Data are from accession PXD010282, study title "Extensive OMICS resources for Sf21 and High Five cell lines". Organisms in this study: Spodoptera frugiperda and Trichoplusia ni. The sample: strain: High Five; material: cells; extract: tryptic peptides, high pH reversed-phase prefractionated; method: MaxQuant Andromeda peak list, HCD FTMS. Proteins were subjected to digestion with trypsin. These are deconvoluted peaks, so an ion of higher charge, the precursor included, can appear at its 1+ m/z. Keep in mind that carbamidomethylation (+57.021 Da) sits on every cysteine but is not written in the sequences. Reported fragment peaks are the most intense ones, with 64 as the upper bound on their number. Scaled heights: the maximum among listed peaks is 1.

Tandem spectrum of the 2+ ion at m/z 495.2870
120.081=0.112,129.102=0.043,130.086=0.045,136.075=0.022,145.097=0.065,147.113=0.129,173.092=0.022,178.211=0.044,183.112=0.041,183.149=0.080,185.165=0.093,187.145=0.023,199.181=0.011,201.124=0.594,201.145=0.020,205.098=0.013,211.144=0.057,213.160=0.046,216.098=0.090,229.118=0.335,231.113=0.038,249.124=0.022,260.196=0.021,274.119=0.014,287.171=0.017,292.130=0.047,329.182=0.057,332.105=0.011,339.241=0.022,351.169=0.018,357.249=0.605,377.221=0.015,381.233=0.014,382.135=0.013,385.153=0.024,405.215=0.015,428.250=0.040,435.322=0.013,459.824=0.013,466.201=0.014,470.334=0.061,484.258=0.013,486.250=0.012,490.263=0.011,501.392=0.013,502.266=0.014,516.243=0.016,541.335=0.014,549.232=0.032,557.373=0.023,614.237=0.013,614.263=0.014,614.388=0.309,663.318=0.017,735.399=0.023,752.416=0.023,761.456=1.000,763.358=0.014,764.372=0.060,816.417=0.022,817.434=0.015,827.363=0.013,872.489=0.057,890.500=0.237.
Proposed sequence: VEFGSLPIK - 99%
Formula: C47H76N10O13
Calculated monoisotopic mass: 988.5593 Da
Error: +0.1 ppm
Share of listed intensity explained: 77%
Bonds covered: 7 of 8
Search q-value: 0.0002
Measured neutral mass: 988.559 Da
Order not shown by the fragments: G4-S5
Assignments: 120.081 is F immonium | 129.102 is y1-H2O | 130.086 is y1-NH3 | 147.113 is y1 | 183.149 is internal-LP-CO | 201.124 is a2 | 205.098 is internal-FG | 211.144 is internal-LP | 229.118 is b2 | 260.196 is y2 | 274.119 is internal-FGS-H2O | 292.130 is internal-FGS | 339.241 is y3-H2O | 357.249 is y3 | 381.233 is y7^2 | 405.215 is internal-FGSL | 470.334 is y4 | 614.388 is y6 | 761.456 is y7 | 872.489 is y8-H2O | 890.500 is y8